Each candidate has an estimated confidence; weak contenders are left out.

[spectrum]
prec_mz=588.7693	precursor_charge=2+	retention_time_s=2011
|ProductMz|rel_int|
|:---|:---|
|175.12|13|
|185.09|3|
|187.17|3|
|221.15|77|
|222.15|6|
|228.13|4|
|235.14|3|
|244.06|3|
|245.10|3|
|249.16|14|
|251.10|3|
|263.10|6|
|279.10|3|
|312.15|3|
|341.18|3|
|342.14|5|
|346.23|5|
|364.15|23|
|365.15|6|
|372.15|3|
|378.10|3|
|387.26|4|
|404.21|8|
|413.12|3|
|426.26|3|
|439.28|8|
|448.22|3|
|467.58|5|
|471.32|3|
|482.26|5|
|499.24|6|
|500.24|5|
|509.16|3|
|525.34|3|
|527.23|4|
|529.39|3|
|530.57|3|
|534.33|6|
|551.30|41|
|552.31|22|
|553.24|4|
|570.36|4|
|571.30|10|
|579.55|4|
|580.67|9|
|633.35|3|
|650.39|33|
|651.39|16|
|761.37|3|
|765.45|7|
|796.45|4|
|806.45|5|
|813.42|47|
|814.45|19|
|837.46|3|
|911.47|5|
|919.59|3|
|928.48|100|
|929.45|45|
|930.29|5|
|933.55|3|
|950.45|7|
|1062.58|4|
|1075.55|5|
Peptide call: TFDYVFNDR, 99%
Formula: C54H73N13O17
Calculated mass: 1175.5247 Da
Error: -0.6 ppm
Bond coverage: 7 of 8
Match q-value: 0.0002
Precursor neutral mass: 1175.524 Da
Stretches of unproven order: N7-D8
Matched peaks:
175.12  y1
221.15  a2
249.16  b2
346.23  b3-H2O
364.15  b3
365.15  b3+i
404.21  y3
499.24  a4
509.16  b4-H2O
527.23  b4
534.33  y4-NH3
551.30  y4
580.67  precursor-NH3^2
633.35  y5-NH3
650.39  y5
651.39  y5+i
796.45  y6-NH3
813.42  y6
814.45  y6+i
911.47  y7-NH3
928.48  y7
929.45  y7+i
1075.55  y8

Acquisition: Sample details: organism: enrichment culture (Acetobacterium wieringae and Comamonas sp.); material: cells; medium: H2/bicarbonate minimal medium; treatment: no isoprene; time: 10 days. Protein cleavage by trypsin. Tandem mass spectra were obtained on Orbitrap Fusion Lumos by means of HCD fragmentation. MS2 resolution: low (0.5 m/z tolerance).